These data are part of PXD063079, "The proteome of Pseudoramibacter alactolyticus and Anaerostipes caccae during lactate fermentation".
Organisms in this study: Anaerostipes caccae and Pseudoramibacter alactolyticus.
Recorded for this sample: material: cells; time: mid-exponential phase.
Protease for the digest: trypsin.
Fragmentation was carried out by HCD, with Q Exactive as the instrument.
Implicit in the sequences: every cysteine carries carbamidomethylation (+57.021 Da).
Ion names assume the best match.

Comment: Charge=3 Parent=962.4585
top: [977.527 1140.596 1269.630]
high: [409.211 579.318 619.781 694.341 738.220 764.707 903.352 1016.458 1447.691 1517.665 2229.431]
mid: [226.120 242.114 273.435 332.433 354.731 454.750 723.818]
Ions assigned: 409.21 y3, 579.32 y5, 694.34 y6, 723.82 b12²⁺, 903.35 b7, 977.53 y9, 1016.46 b8, 1140.60 y10, 1269.63 y11, 1517.67 b13
First choice: DTDRDNWLTAEEAVEYGLIDAVFDK
Match confidence: strong
Other possibilities: nothing close
Molecular formula: C127H189N31O46
Precursor mass error: +4.6 ppm
Share of listed intensity explained: 63%
Cleavages seen: 10 of 24
Taxon: Anaerostipes caccae
Order not shown by the fragments: D1-W7, T9-E12, G17-I19, A21-V22, F23-K25